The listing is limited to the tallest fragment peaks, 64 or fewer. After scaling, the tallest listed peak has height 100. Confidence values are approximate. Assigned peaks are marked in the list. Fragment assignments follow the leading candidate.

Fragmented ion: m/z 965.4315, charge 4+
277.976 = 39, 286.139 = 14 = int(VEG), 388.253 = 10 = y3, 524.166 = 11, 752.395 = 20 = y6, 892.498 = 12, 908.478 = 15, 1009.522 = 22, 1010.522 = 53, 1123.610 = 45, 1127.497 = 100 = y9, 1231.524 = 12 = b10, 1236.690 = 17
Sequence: AYEENLFSYNPDAYQVEGIEDANVDEMSNYLQK (confidence 60%)
Observed mass: 3857.697 Da

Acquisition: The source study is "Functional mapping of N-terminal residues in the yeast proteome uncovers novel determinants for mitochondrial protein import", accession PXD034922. organism=Saccharomyces cerevisiae. IgG affinity purification of protein A-tagged NAT subunits with ribosomes; overnight trypsin digestion; nanoLC C18 50 cm column, 98 min gradient; Q Exactive Plus, positive mode, Top20 data-dependent HCD. The sample: strain: BY4741; material: cells; genotype: NAT3-protein A tagged; treatment: bait Nat3p (NatB); extract: IgG affinity purification of translating ribosomes (sel-TRAP). Digestion: trypsin. Fragmentation = HCD.